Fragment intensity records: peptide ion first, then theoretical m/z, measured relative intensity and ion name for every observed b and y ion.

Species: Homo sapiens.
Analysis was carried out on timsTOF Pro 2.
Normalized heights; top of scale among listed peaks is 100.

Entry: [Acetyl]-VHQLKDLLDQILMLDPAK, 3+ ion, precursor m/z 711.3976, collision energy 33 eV
279.145 = 63% (b2)
407.204 = 84% (b3)
520.288 = 88% (b4)
674.354 = 55% (y6)
742.905 = 100% (y13^2)
763.410 = 73% (b6)
806.953 = 96% (y14^2)
863.495 = 98% (y15^2)
909.495 = 46% (b15^2)
927.524 = 70% (y16^2)

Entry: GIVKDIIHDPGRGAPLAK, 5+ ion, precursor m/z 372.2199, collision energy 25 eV
428.287 = 50% (y4)
513.303 = 93% (b5)
559.807 = 100% (y11^2)
626.387 = 55% (b6)
651.370 = 95% (b12^2)
679.881 = 74% (b13^2)
866.521 = 70% (y9)
981.548 = 54% (y10)

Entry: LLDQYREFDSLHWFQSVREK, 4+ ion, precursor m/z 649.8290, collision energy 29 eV
227.175 = 87% (b2)
342.202 = 53% (b3)
432.257 = 32% (y3)
447.246 = 100% (y7^2)
533.272 = 66% (b8^2)
540.285 = 81% (y8^2)
608.815 = 47% (y9^2)
618.357 = 48% (y5)
708.873 = 47% (y11^2)
746.416 = 41% (y6)
759.373 = 58% (b12^2)
766.386 = 59% (y12^2)
852.412 = 54% (b13^2)
893.484 = 41% (y7)
925.947 = 21% (b14^2)
1065.536 = 24% (b8)

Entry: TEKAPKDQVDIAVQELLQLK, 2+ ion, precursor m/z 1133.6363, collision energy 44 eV
388.255 = 62% (y3)
743.466 = 100% (y6)
770.404 = 68% (b7)
970.593 = 21% (y8)
1112.558 = 76% (b10)

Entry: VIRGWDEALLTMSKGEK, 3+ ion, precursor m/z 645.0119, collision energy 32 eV
340.176 = 29% (y6^2)
364.198 = 20% (b6^2)
390.700 = 17% (y7^2)
447.242 = 30% (y8^2)
461.272 = 12% (y4)
464.238 = 15% (b8^2)
503.784 = 13% (y9^2)
520.780 = 33% (b9^2)
548.304 = 23% (y5)
577.322 = 17% (b10^2)
603.824 = 23% (y11^2)
612.362 = 15% (b5)
627.846 = 21% (b11^2)
661.337 = 18% (y12^2)
679.344 = 26% (y6)
727.389 = 11% (b6)
780.392 = 100% (y7)
782.887 = 5% (y14^2)
829.440 = 15% (b15^2)
856.431 = 18% (b7)
860.938 = 23% (y15^2)
893.476 = 20% (y8)
893.961 = 13% (b16^2)
917.480 = 12% (y16^2)
927.468 = 23% (b8)
1006.560 = 11% (y9)
1040.552 = 43% (b9)
1077.597 = 15% (y10)
1153.636 = 16% (b10)
1254.684 = 4% (b11)

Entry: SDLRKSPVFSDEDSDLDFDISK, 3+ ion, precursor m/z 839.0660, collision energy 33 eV
347.229 = 52% (y3)
462.256 = 100% (y4)
515.788 = 51% (b9^2)
559.304 = 70% (b10^2)
609.324 = 31% (y5)
616.817 = 52% (b11^2)
681.338 = 32% (b12^2)
724.351 = 37% (y6)
738.852 = 78% (b13^2)
837.435 = 41% (y7)
952.462 = 5% (y8)
953.937 = 25% (b17^2)
958.426 = 53% (y17^2)
1030.568 = 28% (b9)
1039.494 = 43% (y9)
1141.527 = 11% (b20^2)
1154.521 = 27% (y10)
1185.043 = 26% (b21^2)
1283.564 = 37% (y11)

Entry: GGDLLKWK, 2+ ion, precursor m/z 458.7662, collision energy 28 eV
230.077 = 90% (b3)
333.192 = 72% (y2)
343.161 = 49% (b4)
456.245 = 50% (b5)
461.287 = 84% (y3)
574.371 = 100% (y4)
584.340 = 55% (b6)
687.455 = 65% (y5)
770.420 = 61% (b7)
802.482 = 82% (y6)
859.504 = 41% (y7)

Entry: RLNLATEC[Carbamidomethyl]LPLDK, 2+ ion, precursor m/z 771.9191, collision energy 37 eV
262.140 = 44% (y2)
472.277 = 100% (y4)
568.357 = 31% (b5)
669.404 = 31% (b6)
745.391 = 33% (y6)
798.447 = 50% (b7)
958.477 = 28% (b8)
975.482 = 35% (y8)
1071.562 = 31% (b9)
1281.698 = 36% (b11)
1396.725 = 5% (b12)

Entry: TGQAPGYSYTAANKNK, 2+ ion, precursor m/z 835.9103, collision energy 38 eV
287.135 = 88% (b3)
358.172 = 77% (b4)
574.331 = 100% (y5)
675.310 = 41% (b7)
746.416 = 75% (y7)
909.479 = 48% (y8)
996.511 = 59% (y9)
1313.648 = 15% (y12)
1512.744 = 65% (y14)

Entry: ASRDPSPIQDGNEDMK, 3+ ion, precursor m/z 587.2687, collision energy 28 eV
356.175 = 34% (b7^2)
393.180 = 19% (y3)
412.717 = 100% (b8^2)
468.690 = 24% (y8^2)
476.746 = 29% (b9^2)
573.758 = 28% (y10^2)
614.289 = 44% (b6)
636.266 = 6% (y5)
684.313 = 35% (b13^2)
693.287 = 21% (y6)
808.314 = 52% (y7)
824.426 = 21% (b8)
936.373 = 10% (y8)
1049.457 = 9% (y9)